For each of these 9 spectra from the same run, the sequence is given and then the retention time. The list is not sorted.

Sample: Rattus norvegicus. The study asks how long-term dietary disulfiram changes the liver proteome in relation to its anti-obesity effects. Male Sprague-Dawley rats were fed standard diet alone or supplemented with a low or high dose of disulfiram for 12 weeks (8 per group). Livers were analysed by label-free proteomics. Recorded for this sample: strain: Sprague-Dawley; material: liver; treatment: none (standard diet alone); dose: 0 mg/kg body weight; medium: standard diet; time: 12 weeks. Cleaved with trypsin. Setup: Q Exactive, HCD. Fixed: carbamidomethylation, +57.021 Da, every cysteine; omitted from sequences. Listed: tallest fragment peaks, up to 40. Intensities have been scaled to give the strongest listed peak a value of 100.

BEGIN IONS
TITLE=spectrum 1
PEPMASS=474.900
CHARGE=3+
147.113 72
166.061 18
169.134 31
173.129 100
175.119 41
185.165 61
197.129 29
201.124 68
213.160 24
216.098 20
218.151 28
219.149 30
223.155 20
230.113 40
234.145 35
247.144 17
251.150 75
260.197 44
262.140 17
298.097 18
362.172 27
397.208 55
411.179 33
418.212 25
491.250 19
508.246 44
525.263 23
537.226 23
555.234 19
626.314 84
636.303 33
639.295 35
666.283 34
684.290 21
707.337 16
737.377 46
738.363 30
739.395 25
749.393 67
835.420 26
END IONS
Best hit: LHCWSLTQYSK, very high, 99%
Marked peaks: 147.11 is y1; 234.15 is y2; 397.21 is y3; 525.26 is y4; 626.31 is y5; 739.40 is y6; 251.15 is b2; 411.18 is b3; 684.29 is b5; 508.25 is y4-17; 666.28 is b5-18; 223.16 is a2
Retention time: 72.7 min

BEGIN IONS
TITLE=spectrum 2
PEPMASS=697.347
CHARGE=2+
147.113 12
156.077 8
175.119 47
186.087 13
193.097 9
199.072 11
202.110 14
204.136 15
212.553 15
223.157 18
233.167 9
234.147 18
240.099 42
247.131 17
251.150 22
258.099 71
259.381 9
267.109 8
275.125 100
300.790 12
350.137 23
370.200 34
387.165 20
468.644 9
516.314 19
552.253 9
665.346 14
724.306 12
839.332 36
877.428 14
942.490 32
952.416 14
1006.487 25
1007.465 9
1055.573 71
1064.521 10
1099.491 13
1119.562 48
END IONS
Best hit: HHLEVM[Oxidation]DELVR, very high, 99%
Marked peaks: 175.12 is y1; 516.31 is y4; 1006.49 is y8; 1119.56 is y9; 275.13 is b2; 942.49 is y8-64; 1055.57 is y9-64; 370.20 is b3-18; 247.13 is a2; 665.35 is precursor-64^2
Retention time: 57.4 min

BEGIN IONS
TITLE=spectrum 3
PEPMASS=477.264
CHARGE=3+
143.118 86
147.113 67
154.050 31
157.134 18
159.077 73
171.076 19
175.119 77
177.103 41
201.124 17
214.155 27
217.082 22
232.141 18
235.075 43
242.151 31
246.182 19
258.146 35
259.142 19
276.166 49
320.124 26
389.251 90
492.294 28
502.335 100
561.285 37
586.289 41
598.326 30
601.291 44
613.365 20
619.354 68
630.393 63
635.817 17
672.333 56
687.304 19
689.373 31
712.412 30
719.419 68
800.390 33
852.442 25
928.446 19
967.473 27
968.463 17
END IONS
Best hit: ISRDEAQQLITR, very high, 99%
Marked peaks: 175.12 is y1; 276.17 is y2; 389.25 is y3; 502.34 is y4; 630.39 is y5; 201.12 is b2; 601.29 is b5; 672.33 is b6; 800.39 is b7; 928.45 is b8; 259.14 is y2-17; 613.37 is y5-17
Likely also present: SAVGFDYKGEVEK (3+), giving 147.11 is y1; 159.08 is b2; 258.15 is b3; 561.29 is y5; 852.44 is y7; 967.47 is y8
Retention time: 62.9 min

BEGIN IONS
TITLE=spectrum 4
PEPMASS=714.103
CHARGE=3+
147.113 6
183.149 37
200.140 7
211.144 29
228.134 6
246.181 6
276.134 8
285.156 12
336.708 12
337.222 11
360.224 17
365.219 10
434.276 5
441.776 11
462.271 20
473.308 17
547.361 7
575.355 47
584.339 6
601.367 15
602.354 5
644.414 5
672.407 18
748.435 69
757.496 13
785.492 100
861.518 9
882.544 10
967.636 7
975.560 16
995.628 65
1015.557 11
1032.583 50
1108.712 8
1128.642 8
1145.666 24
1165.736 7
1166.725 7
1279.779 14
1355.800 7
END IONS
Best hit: LPPGPIPLPIIGNIFQLNVK, high, 85% / PLPGPIPLPIIGNIFQLNVK, very low, 10%
These differ by one swap of neighbours.
Marked peaks (best match): 147.11 is y1; 246.18 is y2; 360.22 is y3; 473.31 is y4; 601.37 is y5; 748.44 is y6; 861.52 is y7; 975.56 is y8; 1032.58 is y9; 1145.67 is y10; 1355.80 is y12; 211.14 is b2; 365.22 is b4; 462.27 is b5; 575.36 is b6; 672.41 is b7; 785.49 is b8; 882.54 is b9; 995.63 is b10; 1108.71 is b11; 1165.74 is b12; 1279.78 is b13; 584.34 is y5-17; 1015.56 is y9-17; 1128.64 is y10-17; 183.15 is a2; 337.22 is a4; 434.28 is a5; 547.36 is a6; 644.41 is a7; 757.50 is a8; 967.64 is a10; 200.14 is NI-28 internal; 228.13 is NI internal; 276.13 is FQ internal; 285.16 is IGN internal
Retention time: 136.6 min

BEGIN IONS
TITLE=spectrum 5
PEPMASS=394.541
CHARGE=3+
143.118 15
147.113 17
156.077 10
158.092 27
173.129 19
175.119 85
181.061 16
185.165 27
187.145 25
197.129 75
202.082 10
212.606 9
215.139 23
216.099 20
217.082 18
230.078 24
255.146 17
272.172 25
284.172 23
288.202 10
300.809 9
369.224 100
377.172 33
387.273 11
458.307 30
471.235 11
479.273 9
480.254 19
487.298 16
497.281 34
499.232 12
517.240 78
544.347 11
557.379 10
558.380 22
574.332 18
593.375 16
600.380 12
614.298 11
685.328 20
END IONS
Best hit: KSWDPAQPPR, very high, 99%
Marked peaks: 175.12 is y1; 272.17 is y2; 369.22 is y3; 497.28 is y4; 517.24 is b4; 614.30 is b5; 685.33 is b6; 158.09 is y1-17; 255.15 is y2-17; 479.27 is y4-18; 480.25 is y4-17; 499.23 is b4-18
Retention time: 46.2 min

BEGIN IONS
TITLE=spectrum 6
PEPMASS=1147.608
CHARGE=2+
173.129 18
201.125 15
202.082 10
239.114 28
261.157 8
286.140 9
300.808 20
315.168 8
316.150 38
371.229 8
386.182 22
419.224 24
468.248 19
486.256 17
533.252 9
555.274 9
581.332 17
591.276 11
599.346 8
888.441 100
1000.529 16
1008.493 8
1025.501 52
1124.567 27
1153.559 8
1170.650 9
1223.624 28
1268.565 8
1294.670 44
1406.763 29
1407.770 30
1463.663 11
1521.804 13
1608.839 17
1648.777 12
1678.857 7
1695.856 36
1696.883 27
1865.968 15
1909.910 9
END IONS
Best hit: TVDLGLSSNIAVVHPSLGDSANK, very high, 99%
Marked peaks: 261.16 is y2; 419.22 is y4; 591.28 is y6; 888.44 is y9; 1025.50 is y10; 1124.57 is y11; 1223.62 is y12; 1294.67 is y13; 1407.77 is y14; 1521.80 is y15; 1608.84 is y16; 1695.86 is y17; 1865.97 is y19; 201.13 is b2; 316.15 is b3; 486.26 is b5; 599.35 is b6; 1000.53 is b10; 1170.65 is b12; 1406.76 is b14; 315.17 is y3-17; 1678.86 is y17-17; 468.25 is b5-18; 581.33 is b6-18; 173.13 is a2; 202.08 is SN internal; 286.14 is DLG internal; 371.23 is LGLS internal
Retention time: 112.2 min

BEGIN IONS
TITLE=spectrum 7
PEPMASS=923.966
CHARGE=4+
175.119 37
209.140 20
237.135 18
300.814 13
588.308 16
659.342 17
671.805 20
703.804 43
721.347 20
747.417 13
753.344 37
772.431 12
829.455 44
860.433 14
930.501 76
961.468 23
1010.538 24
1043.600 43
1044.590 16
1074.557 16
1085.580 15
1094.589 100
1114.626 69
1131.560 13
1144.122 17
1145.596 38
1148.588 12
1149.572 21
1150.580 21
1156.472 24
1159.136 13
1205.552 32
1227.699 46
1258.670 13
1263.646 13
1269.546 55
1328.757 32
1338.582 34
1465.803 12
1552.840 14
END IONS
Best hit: KM[Oxidation]M[Oxidation]DEFEVNIHVPAPELQSHTIAITGLAANLDR, very high, 99%
Marked peaks: 175.12 is y1; 588.31 is y5; 659.34 is y6; 772.43 is y7; 829.46 is y8; 930.50 is y9; 1043.60 is y10; 1114.63 is y11; 1227.70 is y12; 1328.76 is y13; 1465.80 is y14; 1552.84 is y15; 1010.54 is y19^2; 1094.59 is y21^2; 1144.12 is y22^2; 1156.47 is b9; 1269.55 is b10; 703.80 is b11^2; 753.34 is b12^2; 1085.58 is y21-18^2; 1205.55 is b10-64; 209.14 is HV-28 internal; 237.14 is HV internal
Retention time: 133.4 min

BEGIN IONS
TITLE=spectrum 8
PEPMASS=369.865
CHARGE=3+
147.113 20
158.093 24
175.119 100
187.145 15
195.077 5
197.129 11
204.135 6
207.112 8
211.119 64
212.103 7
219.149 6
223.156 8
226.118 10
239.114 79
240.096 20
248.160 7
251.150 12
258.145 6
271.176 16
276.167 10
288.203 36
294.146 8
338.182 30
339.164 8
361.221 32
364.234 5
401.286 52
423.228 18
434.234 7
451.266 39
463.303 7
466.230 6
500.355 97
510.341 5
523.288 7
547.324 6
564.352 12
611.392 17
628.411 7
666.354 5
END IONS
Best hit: QELADKFTR, very high, 99%
Marked peaks: 175.12 is y1; 276.17 is y2; 423.23 is y3; 666.35 is y5; 158.09 is y1-17; 240.10 is b2-18
Retention time: 47.9 min

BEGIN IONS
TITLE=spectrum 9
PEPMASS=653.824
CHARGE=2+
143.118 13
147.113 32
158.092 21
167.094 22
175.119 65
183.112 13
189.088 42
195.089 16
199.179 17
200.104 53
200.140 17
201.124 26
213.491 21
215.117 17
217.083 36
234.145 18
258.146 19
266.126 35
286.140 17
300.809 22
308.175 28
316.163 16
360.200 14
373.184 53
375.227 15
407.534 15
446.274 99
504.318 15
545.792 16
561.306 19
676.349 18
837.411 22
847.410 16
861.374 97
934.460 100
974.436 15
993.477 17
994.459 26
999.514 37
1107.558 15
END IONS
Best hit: SERPFEDITGR, very high, 99%
Marked peaks: 175.12 is y1; 446.27 is y4; 561.31 is y5; 837.41 is y7; 934.46 is y8; 545.79 is y9^2; 217.08 is b2; 373.18 is b3; 861.37 is b7; 158.09 is y1-17; 215.12 is y2-17; 316.16 is y3-17; 189.09 is a2
Retention time: 62.8 min